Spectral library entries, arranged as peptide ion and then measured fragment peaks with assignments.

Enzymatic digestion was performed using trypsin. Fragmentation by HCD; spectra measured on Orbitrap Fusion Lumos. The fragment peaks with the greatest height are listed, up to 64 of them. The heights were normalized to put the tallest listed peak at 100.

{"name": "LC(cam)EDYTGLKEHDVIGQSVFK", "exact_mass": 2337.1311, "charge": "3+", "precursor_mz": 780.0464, "ions": [[199.07, 8], [246.13, 30, "a2"], [249.16, 19], [257.09, 25], [262.08, 20, "internal-C(cam)E-CO"], [274.12, 68, "b2"], [276.17, 8, "y2-H2O"], [277.15, 10, "y2-NH3"], [288.20, 8], [290.08, 21, "internal-C(cam)E"], [294.18, 61, "y2"], [312.15, 16], [393.25, 13, "y3"], [404.22, 15], [405.11, 37, "internal-C(cam)ED"], [480.28, 24, "y4"], [517.31, 12], [518.19, 19, "b4"], [540.17, 8], [565.30, 16, "y10++"], [617.32, 11], [630.42, 9], [665.36, 62, "y6"], [675.28, 8], [675.37, 16], [693.87, 17, "y12++"], [716.39, 18], [731.32, 14, "b12++"], [736.35, 8], [737.01, 15], [742.35, 16, "y19+++"], [742.69, 30, "y19+++ isotope"], [778.44, 32, "y7"], [787.43, 18], [807.39, 10], [820.44, 7, "y15-H2O++"], [829.44, 49, "y15++"], [829.95, 67, "y15++ isotope"], [840.55, 12], [877.42, 8], [877.51, 38, "y8"], [908.39, 10], [910.97, 52, "y16++"], [954.98, 8], [959.98, 9, "y17-NH3++"], [967.97, 8], [968.49, 46, "y17++"], [968.99, 86, "y17++ isotope"], [992.53, 34, "y9"], [1015.50, 12], [1024.00, 33, "y18-H2O++"], [1024.50, 45, "y18-NH3++"], [1031.98, 8], [1033.01, 100, "y18++"], [1059.47, 9], [1088.52, 22], [1104.52, 11, "y19-NH3++"], [1113.02, 49, "y19++"], [1129.59, 34, "y10"], [1152.69, 11], [1188.51, 11], [1240.63, 9, "y11-H2O"], [1258.63, 31, "y11"], [1386.73, 17, "y12"]]}
How sure: high, 99%

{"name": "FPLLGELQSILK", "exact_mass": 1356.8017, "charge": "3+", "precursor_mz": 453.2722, "ions": [[120.08, 27, "imm. F"], [129.10, 25, "y1-H2O"], [130.09, 30, "y1-NH3"], [147.11, 62, "y1"], [173.13, 29, "internal-SI-CO"], [181.60, 8], [183.15, 45, "internal-PL-CO"], [197.13, 15], [198.09, 11, "internal-QS-H2O"], [199.18, 14, "internal-LL-CO"], [201.12, 33, "internal-SI"], [211.14, 57, "internal-PL"], [216.10, 12, "internal-QS"], [217.13, 21, "a2"], [227.17, 7, "internal-LL"], [242.15, 8, "internal-LQ"], [242.18, 10, "y2-H2O"], [245.13, 45, "b2"], [254.15, 8], [260.20, 100, "y2"], [266.15, 9], [285.68, 9, "y5-H2O++"], [294.14, 7], [300.15, 20, "internal-LGE"], [302.15, 9], [311.17, 31, "internal-LQS-H2O"], [314.21, 8, "internal-SIL"], [324.23, 42, "internal-PLL"], [329.18, 24, "internal-LQS"], [340.20, 13, "b3-H2O"], [358.21, 56, "b3"], [373.28, 21, "y3"], [381.25, 25, "internal-PLLG"], [396.26, 7], [397.21, 9], [402.20, 8], [415.23, 8], [424.25, 15], [426.27, 8], [442.23, 8], [442.26, 9, "internal-LQSI"], [443.30, 15, "a4"], [447.22, 13], [460.31, 94, "y4"], [464.29, 9], [471.29, 28, "b4"], [482.29, 9], [492.28, 7], [500.32, 24, "a5"], [510.29, 38, "internal-PLLGE"], [515.28, 10], [528.31, 18, "b5"], [553.33, 8], [570.36, 35, "y5-H2O"], [571.34, 86, "y5-NH3"], [588.37, 38, "y5"], [612.34, 7], [629.36, 34, "a6"], [639.35, 7, "b6-H2O"], [657.36, 54, "b6"], [666.42, 7], [701.45, 17, "y6"], [724.43, 7], [770.44, 13, "b7"]]}
How sure: fairly high, 95%

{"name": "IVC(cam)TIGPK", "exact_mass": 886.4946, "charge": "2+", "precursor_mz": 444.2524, "ions": [[106.83, 3], [108.81, 3], [108.95, 3], [109.30, 3], [112.81, 3], [123.32, 5], [129.10, 13, "y1-H2O"], [133.04, 8, "imm. C(cam)"], [138.39, 4], [140.36, 5], [147.11, 8, "y1"], [175.21, 5], [185.05, 29], [185.16, 52, "a2"], [190.62, 4], [198.36, 5], [203.07, 19], [213.09, 8], [213.16, 7, "b2"], [222.94, 6], [226.12, 5], [226.15, 13, "y2-H2O"], [231.06, 24], [234.50, 6], [244.07, 5, "internal-C(cam)T-H2O"], [244.16, 74, "y2"], [262.08, 6, "internal-C(cam)T"], [285.17, 8], [300.12, 14], [301.19, 41, "y3"], [357.25, 9], [414.27, 22, "y4"], [472.27, 6], [508.10, 6], [515.32, 13, "y5"], [545.59, 5], [569.33, 14], [646.78, 6], [656.36, 9], [675.35, 100, "y6"], [724.49, 6], [774.41, 43, "y7"]]}
How sure: high, 99%

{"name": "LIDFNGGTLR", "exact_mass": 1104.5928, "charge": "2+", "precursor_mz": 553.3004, "ions": [[129.10, 6], [130.09, 2], [136.07, 3], [147.11, 4], [153.10, 2], [175.12, 8, "y1"], [181.10, 6], [183.15, 5], [185.16, 2], [199.18, 52, "a2"], [211.14, 3], [218.15, 2], [226.12, 2], [227.17, 15, "b2"], [229.12, 2, "internal-ID"], [235.11, 4], [248.16, 2], [305.18, 7], [324.23, 2], [335.14, 5], [342.20, 9, "b3"], [356.19, 2], [363.14, 4], [373.22, 2], [380.16, 2], [386.64, 2], [404.25, 7], [421.28, 2], [435.17, 2], [437.31, 2], [443.68, 6], [446.27, 2, "y4"], [449.27, 2], [495.17, 5], [501.28, 3], [503.29, 13, "y5"], [510.81, 2], [517.33, 6], [523.17, 11], [524.81, 4], [600.30, 2, "y6-NH3"], [600.34, 3], [604.34, 3], [606.39, 2], [617.33, 20, "y6"], [630.41, 8], [703.40, 3], [734.26, 8], [734.45, 4], [743.50, 5], [747.37, 2, "y7-NH3"], [753.48, 2], [764.40, 26, "y7"], [770.44, 2], [774.29, 2], [780.43, 2], [816.48, 2], [840.55, 4], [861.41, 3, "y8-H2O"], [862.40, 6, "y8-NH3"], [879.42, 100, "y8"], [945.53, 2], [992.51, 10, "y9"], [1016.56, 3]]}
How sure: high, 99%

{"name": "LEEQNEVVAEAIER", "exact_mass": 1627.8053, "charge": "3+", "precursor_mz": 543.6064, "ions": [[136.07, 4], [147.11, 9], [149.70, 4], [157.13, 7], [159.08, 14], [171.11, 4, "internal-VA"], [173.09, 4, "internal-AE-CO"], [175.12, 21, "y1"], [187.07, 12], [201.09, 7, "internal-AE"], [201.12, 4], [215.14, 9, "a2"], [217.08, 5], [228.13, 8], [240.10, 4], [243.13, 13, "b2"], [244.09, 5, "internal-NE"], [244.16, 3], [258.14, 5], [260.20, 4], [272.12, 4, "internal-AEA"], [274.19, 3], [276.15, 3], [300.15, 8, "internal-VAE"], [304.16, 9, "y2"], [309.13, 4], [343.16, 4, "internal-NEV"], [354.14, 4, "internal-EQN-H2O"], [355.12, 4], [372.15, 5, "internal-EQN"], [397.10, 3], [400.22, 3, "y3-NH3"], [414.20, 5], [417.24, 18, "y3"], [418.24, 4], [432.28, 8], [483.18, 6], [488.28, 53, "y4"], [500.23, 9, "b4"], [500.28, 4], [501.19, 3, "internal-EEQN"], [511.25, 8], [529.26, 4], [561.32, 19], [599.31, 8, "y5-H2O"], [614.27, 12, "b5"], [616.82, 4], [617.32, 54, "y5"], [630.23, 5], [674.40, 25], [688.36, 100, "y6"], [698.29, 5], [725.30, 5, "b6-H2O"], [726.29, 10, "b6-NH3"], [743.32, 35, "b6"], [771.42, 6], [787.43, 78, "y7"], [788.44, 64], [789.43, 5], [797.36, 3], [825.36, 6, "b7-NH3"], [842.38, 12, "b7"], [886.49, 8, "y8"], [901.53, 15]]}
How sure: high, 99%